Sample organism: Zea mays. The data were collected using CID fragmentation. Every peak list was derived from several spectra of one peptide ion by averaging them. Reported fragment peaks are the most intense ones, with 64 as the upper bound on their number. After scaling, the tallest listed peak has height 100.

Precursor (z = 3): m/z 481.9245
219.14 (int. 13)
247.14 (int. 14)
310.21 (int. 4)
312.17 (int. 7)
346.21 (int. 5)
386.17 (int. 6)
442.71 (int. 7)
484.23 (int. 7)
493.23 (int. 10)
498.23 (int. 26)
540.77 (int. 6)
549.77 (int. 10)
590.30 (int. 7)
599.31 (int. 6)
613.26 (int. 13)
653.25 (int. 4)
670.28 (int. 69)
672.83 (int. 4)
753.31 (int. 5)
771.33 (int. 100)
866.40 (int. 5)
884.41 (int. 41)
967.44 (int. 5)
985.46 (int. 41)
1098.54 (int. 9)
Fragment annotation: y2 = 312.17, y4 = 498.23, y5 = 613.26, y6 = 670.28, y7 = 771.33, y7^2 = 386.17, y8 = 884.41, y8^2 = 442.71, y9 = 985.46, y9^2 = 493.23, y10 = 1098.54, y10^2 = 549.77, y11^2 = 599.31, y12^2 = 672.83, b2 = 247.14, b3 = 346.21, y6-17 = 653.25, y7-18 = 753.31, y8-18 = 866.40, y9-18 = 967.44, y9-18^2 = 484.23, y10-18^2 = 540.77, y11-18^2 = 590.30, a2 = 219.14
Peptide: VFVLTLTGDGEHR
ID confidence: confident
Modified residues: none; Chemical formula: C64H102N18O20; Share of listed intensity explained: 99%; Bonds covered: 10 of 12; Order not fixed by the main ion series: G10-E11, H12-R13